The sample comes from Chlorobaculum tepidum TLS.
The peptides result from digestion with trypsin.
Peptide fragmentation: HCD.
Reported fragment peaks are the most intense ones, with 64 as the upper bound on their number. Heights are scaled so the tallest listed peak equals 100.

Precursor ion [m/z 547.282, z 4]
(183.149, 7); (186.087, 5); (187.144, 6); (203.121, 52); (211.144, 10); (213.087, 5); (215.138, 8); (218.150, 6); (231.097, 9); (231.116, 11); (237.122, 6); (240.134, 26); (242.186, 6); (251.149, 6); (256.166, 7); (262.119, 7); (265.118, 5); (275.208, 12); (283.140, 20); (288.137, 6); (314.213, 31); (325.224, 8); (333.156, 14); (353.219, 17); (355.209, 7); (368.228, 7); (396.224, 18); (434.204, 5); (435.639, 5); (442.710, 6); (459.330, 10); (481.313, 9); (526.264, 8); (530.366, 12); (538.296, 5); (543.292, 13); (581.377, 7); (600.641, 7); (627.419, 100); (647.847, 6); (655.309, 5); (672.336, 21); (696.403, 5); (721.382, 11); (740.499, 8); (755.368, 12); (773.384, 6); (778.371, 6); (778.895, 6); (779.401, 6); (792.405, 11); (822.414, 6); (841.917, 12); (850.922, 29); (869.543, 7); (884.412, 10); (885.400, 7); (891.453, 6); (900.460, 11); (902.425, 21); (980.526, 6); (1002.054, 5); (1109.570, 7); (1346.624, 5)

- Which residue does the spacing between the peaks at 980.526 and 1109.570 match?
  For a gap of 129.044, the match is glutamate (E), with residue mass 129.043.

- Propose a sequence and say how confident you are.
  1. MVGVVGSDFGKEHFDLLHAK [0.99]

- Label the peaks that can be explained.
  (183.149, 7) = ?; (186.087, 5) = ?; (187.144, 6) = ?; (203.121, 52) = a2; (211.144, 10) = ?; (213.087, 5) = ?; (215.138, 8) = ?; (218.150, 6) = y2; (231.097, 9) = ?; (231.116, 11) = b2; (237.122, 6) = ?; (240.134, 26) = ?; (242.186, 6) = ?; (251.149, 6) = ?; (256.166, 7) = int VGV; (262.119, 7) = ?; (265.118, 5) = ?; (275.208, 12) = ?; (283.140, 20) = ?; (288.137, 6) = b3; (314.213, 31) = ?; (325.224, 8) = ?; (333.156, 14) = ?; (353.219, 17) = ?; (355.209, 7) = y3; (368.228, 7) = ?; (396.224, 18) = ?; (434.204, 5) = ?; (435.639, 5) = ?; (442.710, 6) = ?; (459.330, 10) = ?; (481.313, 9) = ?; (526.264, 8) = ?; (530.366, 12) = ?; (538.296, 5) = ?; (543.292, 13) = b6; (581.377, 7) = y5; (600.641, 7) = y16^3; (627.419, 100) = ?; (647.847, 6) = y11^2; (655.309, 5) = ?; (672.336, 21) = ?; (696.403, 5) = y6; (721.382, 11) = y12^2; (740.499, 8) = ?; (755.368, 12) = ?; (773.384, 6) = ?; (778.371, 6) = ?; (778.895, 6) = y13^2; (779.401, 6) = y13^2+i; (792.405, 11) = ?; (822.414, 6) = y14^2; (841.917, 12) = y15-H2O^2; (850.922, 29) = y15^2; (869.543, 7) = ?; (884.412, 10) = ?; (885.400, 7) = ?; (891.453, 6) = y16-H2O^2; (900.460, 11) = y16^2; (902.425, 21) = ?; (980.526, 6) = y8; (1002.054, 5) = ?; (1109.570, 7) = y9; (1346.624, 5) = ?

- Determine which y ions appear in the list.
  y2, y3, y5, y6, y8, y9, y11, y12, y13, y14, y15 and y16.

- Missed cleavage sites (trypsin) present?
  1 found, after K11.

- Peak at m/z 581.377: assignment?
  The peak at m/z 581.377 is assigned to y5, which represents the last 5 residues (LLHAK), charge 1+.